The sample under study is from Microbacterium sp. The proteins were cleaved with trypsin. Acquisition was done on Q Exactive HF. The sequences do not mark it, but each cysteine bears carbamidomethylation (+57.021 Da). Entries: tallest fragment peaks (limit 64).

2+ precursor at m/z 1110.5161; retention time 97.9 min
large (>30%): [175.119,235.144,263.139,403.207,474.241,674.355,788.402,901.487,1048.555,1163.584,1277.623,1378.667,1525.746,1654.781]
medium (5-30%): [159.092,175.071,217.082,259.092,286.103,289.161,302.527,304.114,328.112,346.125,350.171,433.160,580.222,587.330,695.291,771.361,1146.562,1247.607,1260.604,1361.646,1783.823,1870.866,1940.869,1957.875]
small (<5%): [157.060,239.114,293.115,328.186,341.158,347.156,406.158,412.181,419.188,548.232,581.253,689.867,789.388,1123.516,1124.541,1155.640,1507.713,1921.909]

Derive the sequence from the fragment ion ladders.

In neutral form, the 2+ precursor at m/z 1110.5161 has a mass of 2219.018 Da.

Here is the y series, read from the C-terminus and starting from water plus a proton (19.018):
y1 175.119: +156.101 = R
y2 289.161: +114.042 = N
y3 403.207: +114.046 = N
y4 474.241: +71.034 = A
y5 587.330: +113.089 = L/I
y6 674.355: +87.025 = S
y7 788.402: +114.047 = N
y8 901.487: +113.085 = L/I
y9 1048.555: +147.068 = F
y10 1163.584: +115.029 = D
y11 1277.623: +114.039 = N
y12 1378.667: +101.044 = T
y13 1525.746: +147.079 = F
y14 1654.781: +129.035 = E
y15 1783.823: +129.042 = E
y16 1870.866: +87.043 = S
Last y ion to MH+: 349.16 = possibly W + Y (order not shown)

Here is the b series, read from the N-terminus and starting from a proton (1.007):
b2 263.139: +262.132 = possibly V + Y (order not shown)
b3 350.171: +87.032 = S
b? 695.291: +345.120 = a gap (residues unknown)

Partial sequence: <262.132>SSEEFTNDFLNSLANNR. Any L could be I.

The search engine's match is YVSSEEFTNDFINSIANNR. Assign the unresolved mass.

262.132: YV, 262.132 by calculation
The whole peptide comes to 2219.013 Da, against 2219.018 measured.

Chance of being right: 99%
Fragment ions:
ion	m/z
int SS-H2O	157.06
int SS	175.07
y1	175.12
int SE	217.08
a2	235.14
int EE	259.09
b2	263.14
int SSE-H2O	286.10
y2	289.16
int SSE	304.11
int SEE-H2O	328.11
int SEE	346.13
b3	350.17
y3	403.21
int EEF	406.16
b4-H2O	419.19
int SSEE	433.16
y4	474.24
b5-H2O	548.23
y5	587.33
y6	674.36
b6	695.29
y7	788.40
y8	901.49
y9	1048.56
y10-NH3	1146.56
y10	1163.58
y11-NH3	1260.60
y11	1277.62
y12-NH3	1361.65
y12	1378.67
y13-H2O	1507.71
y13	1525.75
y14	1654.78
y15	1783.82
y16	1870.87
y17-NH3	1940.87
y17	1957.88